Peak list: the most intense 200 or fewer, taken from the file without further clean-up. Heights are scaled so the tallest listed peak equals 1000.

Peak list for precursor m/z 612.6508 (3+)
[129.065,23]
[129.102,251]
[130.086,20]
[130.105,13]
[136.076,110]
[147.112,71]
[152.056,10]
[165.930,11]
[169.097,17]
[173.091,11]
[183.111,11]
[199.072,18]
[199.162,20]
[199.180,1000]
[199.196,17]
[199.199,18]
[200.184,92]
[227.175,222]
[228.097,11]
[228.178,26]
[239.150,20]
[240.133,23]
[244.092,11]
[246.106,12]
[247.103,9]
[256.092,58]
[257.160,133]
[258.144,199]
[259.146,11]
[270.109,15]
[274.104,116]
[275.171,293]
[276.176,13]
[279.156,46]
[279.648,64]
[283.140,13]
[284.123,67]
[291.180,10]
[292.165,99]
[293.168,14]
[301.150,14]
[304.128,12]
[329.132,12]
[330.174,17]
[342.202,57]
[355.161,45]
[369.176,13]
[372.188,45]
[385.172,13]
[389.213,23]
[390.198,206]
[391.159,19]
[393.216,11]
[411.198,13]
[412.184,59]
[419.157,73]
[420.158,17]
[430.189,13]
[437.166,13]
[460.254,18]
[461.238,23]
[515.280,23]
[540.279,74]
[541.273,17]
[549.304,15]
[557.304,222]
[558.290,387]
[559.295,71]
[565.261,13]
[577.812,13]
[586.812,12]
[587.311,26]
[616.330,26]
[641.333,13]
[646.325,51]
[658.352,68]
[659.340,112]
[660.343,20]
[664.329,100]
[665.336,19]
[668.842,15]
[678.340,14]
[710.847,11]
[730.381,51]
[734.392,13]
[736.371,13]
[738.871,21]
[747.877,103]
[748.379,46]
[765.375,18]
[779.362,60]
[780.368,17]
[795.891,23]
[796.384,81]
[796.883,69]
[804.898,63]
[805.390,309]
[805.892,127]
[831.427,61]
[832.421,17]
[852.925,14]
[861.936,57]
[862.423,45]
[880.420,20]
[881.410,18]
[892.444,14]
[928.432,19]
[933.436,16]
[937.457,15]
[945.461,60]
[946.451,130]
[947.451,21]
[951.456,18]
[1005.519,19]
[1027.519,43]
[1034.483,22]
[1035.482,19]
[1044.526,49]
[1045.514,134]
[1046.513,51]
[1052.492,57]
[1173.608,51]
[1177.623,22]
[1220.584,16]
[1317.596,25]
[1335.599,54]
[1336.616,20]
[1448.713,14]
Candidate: LLDGTYKVDTATPAN[Deamidated]QK (0.98)
Mods: deamidation on N15
Formula: C80H130N20O29
Calculated monoisotopic mass: 1834.9313 Da
Share of listed intensity explained: 74%
Bond coverage: 15 of 16
Protein's organism: Bacillus subtilis
Measured neutral mass: 1834.931 Da
Order not fixed by the main ion series: G4-T5
Peak labels:
147.112,y1 +K
275.171,y2 +Q
390.198,y3 +N[Deamidated]
461.238,y4 +A
558.290,y5 +P
279.648,y5^2+
659.340,y6 +T
330.174,y6^2+
730.381,y7 +A
831.427,y8 +T
946.451,y9 +D
1045.514,y10 +V
1173.608,y11 +K
587.311,y11^2+
668.842,y12^2+ +Y
747.877,y14^2+ +GT
805.390,y15^2+ +D
861.936,y16^2+ +L
227.175,b2 +LL
342.202,b3 +D
1005.519,b9
1177.623,b11 +TA
129.102,y1-H2O
130.086,y1-NH3
257.160,y2-H2O
258.144,y2-NH3
372.188,y3-H2O
541.273,y5-NH3
641.333,y6-H2O
928.432,y9-H2O
1027.519,y10-H2O
710.847,y13-NH3^2+
738.871,y14-H2O^2+
796.384,y15-H2O^2+
852.925,y16-H2O^2+
199.180,a2
169.097,internal PA
173.091,internal TA
244.092,internal N[Deamidated]Q
256.092,internal DGT-H2O
274.104,internal DGT
284.123,internal PAN[Deamidated]
292.165,internal YK
385.172,internal TPAN[Deamidated]
393.216,internal TYK
412.184,internal PAN[Deamidated]Q
437.166,internal DGTY
136.076,immonium Y
130.105,y1-H2O isotope
200.184,a2 isotope
228.178,b2 isotope
259.146,y2-NH3 isotope
276.176,y2 isotope
293.168,internal YK isotope
559.295,y5 isotope
660.343,y6 isotope
748.379,y14^2+ isotope
796.883,y15-H2O^2+ isotope
805.892,y15^2+ isotope
947.451,y9 isotope
1046.513,y10 isotope

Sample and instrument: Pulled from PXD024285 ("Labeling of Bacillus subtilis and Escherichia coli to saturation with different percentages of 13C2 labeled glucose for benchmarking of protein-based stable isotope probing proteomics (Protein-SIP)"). Organisms in this study: Escherichia coli and Bacillus subtilis subsp. subtilis 6051-HGW. Recorded for this sample: strain: ATCC 6051; material: cells; medium: Bacillus minimal medium with glucose; treatment: glucose-2-13C labeling; dose: 0% 13C2 glucose (natural abundance). The enzyme used for digestion was trypsin. Mass spectrometer Q Exactive Plus, fragmentation HCD.